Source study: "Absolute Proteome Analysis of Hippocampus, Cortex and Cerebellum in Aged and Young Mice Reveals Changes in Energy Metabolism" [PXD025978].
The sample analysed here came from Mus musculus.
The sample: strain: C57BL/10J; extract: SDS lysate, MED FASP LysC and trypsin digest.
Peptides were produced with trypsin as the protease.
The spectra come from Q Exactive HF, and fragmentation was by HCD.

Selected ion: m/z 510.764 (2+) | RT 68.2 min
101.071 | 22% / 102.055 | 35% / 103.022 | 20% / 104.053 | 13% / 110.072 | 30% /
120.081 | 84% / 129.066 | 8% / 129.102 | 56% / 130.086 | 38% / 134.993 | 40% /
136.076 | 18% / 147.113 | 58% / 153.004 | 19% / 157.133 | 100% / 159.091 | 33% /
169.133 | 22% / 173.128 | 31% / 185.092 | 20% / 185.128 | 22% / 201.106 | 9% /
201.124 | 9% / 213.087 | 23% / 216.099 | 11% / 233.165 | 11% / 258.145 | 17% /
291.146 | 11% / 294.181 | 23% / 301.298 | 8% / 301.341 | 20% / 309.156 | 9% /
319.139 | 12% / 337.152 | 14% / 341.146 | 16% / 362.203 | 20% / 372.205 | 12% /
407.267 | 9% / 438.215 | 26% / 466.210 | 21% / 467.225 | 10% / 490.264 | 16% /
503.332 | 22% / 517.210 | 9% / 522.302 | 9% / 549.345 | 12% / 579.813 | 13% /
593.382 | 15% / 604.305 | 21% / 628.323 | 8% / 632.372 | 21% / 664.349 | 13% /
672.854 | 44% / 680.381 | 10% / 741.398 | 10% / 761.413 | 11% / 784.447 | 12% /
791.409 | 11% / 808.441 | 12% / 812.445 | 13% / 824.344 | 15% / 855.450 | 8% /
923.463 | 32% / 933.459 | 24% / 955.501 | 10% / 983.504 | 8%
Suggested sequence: PDQMAALFK (99%)
Modifications: none; Chemical formula: C46H73N11O13S; Calculated monoisotopic mass: 1019.5110 Da; Share of listed intensity explained: 33%; Backbone bonds with an ion: 7 of 8; Protein match: Nck-associated protein 1 (Nckap1, P28660); Residues: 887-895; Organism: Mus musculus; Residues the ladder does not order: none
Identified fragments: [(147.113, "y1"), (294.181, "y2"), (407.267, "y3"), (549.345, "y5"), (680.381, "y6"), (808.441, "y7"), (923.463, "y8"), (213.087, "b2"), (341.146, "b3"), (129.102, "y1-H2O"), (130.086, "y1-NH3"), (791.409, "y7-NH3"), (185.092, "a2"), (101.071, "imm. Q"), (104.053, "imm. M"), (120.081, "imm. F")]